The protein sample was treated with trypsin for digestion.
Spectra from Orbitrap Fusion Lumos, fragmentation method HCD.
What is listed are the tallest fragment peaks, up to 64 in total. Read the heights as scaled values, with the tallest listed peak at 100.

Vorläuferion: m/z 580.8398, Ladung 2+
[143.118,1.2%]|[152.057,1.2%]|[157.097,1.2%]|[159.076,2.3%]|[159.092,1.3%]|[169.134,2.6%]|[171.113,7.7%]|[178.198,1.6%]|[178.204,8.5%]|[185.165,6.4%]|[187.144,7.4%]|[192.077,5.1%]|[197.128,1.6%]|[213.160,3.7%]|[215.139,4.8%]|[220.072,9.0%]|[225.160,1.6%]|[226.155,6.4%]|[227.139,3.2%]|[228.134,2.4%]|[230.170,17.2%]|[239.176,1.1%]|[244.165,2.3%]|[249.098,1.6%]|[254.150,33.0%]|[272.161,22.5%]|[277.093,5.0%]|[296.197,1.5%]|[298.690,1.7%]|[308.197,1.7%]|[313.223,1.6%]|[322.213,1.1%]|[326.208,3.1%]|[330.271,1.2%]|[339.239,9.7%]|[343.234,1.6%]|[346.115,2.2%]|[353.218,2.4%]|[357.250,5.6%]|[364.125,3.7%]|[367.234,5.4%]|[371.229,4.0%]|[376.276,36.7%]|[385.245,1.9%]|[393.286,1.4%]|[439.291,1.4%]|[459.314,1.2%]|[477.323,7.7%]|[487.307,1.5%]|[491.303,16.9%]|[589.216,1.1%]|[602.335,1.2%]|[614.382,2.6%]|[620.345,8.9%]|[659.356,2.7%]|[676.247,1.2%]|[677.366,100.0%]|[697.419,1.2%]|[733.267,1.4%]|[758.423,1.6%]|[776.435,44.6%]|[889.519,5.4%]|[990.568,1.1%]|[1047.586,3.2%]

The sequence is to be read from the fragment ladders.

A precursor at m/z 580.8398 with charge 2+ means a neutral mass of 1159.665 Da.

Take water plus a proton (19.018) as the start and read the y series from the C-terminus:
y1 376.276: +357.258 = K(+229.16)
y2 491.303: +115.027 = D
y3 620.345: +129.042 = E
y4 677.366: +57.021 = G
y5 776.435: +99.069 = V
y6 889.519: +113.084 = L/I
y7 990.568: +101.049 = T
y8 1047.586: +57.018 = G
From the last y ion to the intact peptide (MH+): 113.09 = L/I

b ions read from the N-terminal end; the starting point is a proton (1.007):
b2 171.113: +170.106 = a gap, perhaps A + V, or G + L/I
b3 272.161: +101.048 = T
b4 385.245: +113.084 = L/I

The peptide matched here is IGTLVGEDK[+229.1629]; its mass is calculated as 1159.665 Da. The mass differences alone cannot distinguish L from I.

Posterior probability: 99%
Fragment assignments: a2 at 143.118 | int. VG at 157.097 | int. GT at 159.076 | b2 at 171.113 | int. LV-CO at 185.165 | int. TL-CO at 187.144 | int. TL-H2O at 197.128 | int. LV at 213.160 | int. TL at 215.139 | cleaved tag at 230.170 | a3 at 244.165 | b3-H2O at 254.150 | b3 at 272.161 | a4 at 357.250 | b4-H2O at 367.234 | int. GTLV at 371.229 | y1 at 376.276 | b4 at 385.245 | y2 at 491.303 | y3-H2O at 602.335 | y3 at 620.345 | y4-H2O at 659.356 | y4 at 677.366 | y5-H2O at 758.423 | y5 at 776.435 | y6 at 889.519 | y7 at 990.568 | y8 at 1047.586